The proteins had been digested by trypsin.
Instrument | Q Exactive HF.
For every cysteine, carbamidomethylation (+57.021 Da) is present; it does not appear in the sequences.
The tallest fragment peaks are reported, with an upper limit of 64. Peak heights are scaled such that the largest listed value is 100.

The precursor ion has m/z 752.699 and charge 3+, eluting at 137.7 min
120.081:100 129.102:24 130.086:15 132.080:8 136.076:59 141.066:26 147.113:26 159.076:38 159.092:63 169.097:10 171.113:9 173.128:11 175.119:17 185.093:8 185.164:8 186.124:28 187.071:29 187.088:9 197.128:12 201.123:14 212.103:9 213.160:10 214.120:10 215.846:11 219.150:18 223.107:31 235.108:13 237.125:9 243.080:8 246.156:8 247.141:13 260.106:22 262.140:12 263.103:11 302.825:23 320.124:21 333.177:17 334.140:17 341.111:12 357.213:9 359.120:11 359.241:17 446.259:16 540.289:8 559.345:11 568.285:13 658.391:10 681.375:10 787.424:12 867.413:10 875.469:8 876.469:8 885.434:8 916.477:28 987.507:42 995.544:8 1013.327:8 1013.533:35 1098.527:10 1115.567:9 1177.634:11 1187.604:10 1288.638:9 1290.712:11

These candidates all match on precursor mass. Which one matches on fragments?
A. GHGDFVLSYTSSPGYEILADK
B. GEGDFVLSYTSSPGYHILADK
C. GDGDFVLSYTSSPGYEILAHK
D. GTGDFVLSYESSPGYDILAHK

Candidate B. b and y ion matches: 5 for A, 11 for B, 1 for C and 5 for D.

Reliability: 0.99
Explained peaks:
mz,ion
120.081,imm F
129.102,y1-H2O
130.086,y1-NH3
136.076,imm Y
147.113,y1
159.076,a2
187.071,b2
262.140,y2
320.124,internal GDF
333.177,y3
341.111,b4-H2O
359.120,b4
446.259,y4
559.345,y5
568.285,internal PGYHI
681.375,internal PGYHIL
916.477,y8
1013.533,y9
1187.604,y11
1288.638,y12
Likely co-fragmented peptide: FGWQAEEAIDIAR, 2+, precursor 753.37. Ions: y1 175.119, y2 246.156, y3 359.241, y6 658.391, y7 787.424, y9 987.507, y10 1115.567